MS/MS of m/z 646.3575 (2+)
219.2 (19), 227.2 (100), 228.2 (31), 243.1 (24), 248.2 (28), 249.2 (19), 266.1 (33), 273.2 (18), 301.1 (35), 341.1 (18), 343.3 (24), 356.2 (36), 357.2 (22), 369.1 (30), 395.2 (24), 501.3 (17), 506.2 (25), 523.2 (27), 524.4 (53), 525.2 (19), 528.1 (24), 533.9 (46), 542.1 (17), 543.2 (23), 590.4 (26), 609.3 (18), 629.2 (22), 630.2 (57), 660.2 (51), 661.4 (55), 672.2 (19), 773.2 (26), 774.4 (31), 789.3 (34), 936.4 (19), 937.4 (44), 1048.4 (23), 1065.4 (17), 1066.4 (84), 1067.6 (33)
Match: LIEYIHQFTK
Probability: 99%
Modifications: none | Monoisotopic mass: 1290.6972 Da | Error: +2.5 ppm | Matched intensity: 29% | Protein match: Acetolactate synthase large subunit (ilvB, P37251) | Organism: Bacillus subtilis | Neutral mass: 1290.700 Da | Stretches of unproven order: Y4-I5, T9-K10
Labelled peaks: 227.2 -> b2+; 248.2 -> y2+; 356.2 -> b3+; 395.2 -> y3+; 501.3 -> b4-H2O+; 506.2 -> y4-NH3+; 523.2 -> y4+; 660.2 -> y5+; 936.4 -> y7+; 1048.4 -> y8-NH3+; 1065.4 -> y8+

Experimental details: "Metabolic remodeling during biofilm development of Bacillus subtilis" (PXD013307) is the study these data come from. Species of origin: Bacillus subtilis subsp. subtilis NCIB 3610 = ATCC 6051 = DSM 10. Sample conditions: strain: NCIB 3610; material: pellicle biofilm cells; time: 28 h. Proteins were digested with trypsin. The experiment used HCD for fragmentation. Fragment masses are of low resolution, good to about 0.5 m/z.